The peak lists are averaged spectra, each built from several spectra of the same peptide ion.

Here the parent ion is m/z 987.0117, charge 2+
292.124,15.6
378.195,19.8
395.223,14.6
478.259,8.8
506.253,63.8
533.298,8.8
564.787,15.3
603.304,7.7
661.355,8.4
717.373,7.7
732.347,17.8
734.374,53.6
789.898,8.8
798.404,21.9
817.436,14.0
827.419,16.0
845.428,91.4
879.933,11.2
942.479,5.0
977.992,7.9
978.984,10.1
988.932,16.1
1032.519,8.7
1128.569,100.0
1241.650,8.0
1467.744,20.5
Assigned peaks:
- y5, 533.298
- y6, 661.355
- y10, 1128.569
- y10++, 564.787
- y11, 1241.650
- y13, 1467.744
- y13++, 734.374
- y14++, 798.404
- y15++, 879.933
- b3, 378.195
- b4, 506.253
- b5, 603.304
- b6, 732.347
- b7, 845.428
- b8, 942.479
- b7-H2O, 827.419
- a4, 478.259
- a7, 817.436
- p-H2O++, 977.992
- int YQ, 292.124
Assignment: TLYQPELPPC(cam)LQGTTVR [99%]
Modifications: carbamidomethylation on C10 | Calculated mass: 1972.0088 Da | Explained intensity: 89% | Bond coverage: 9 of 16 | Residues the ladder does not order: T1-L2, P9-L11, G13-R17

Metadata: Species sampled: Zea mays. Precursors were fragmented using CID.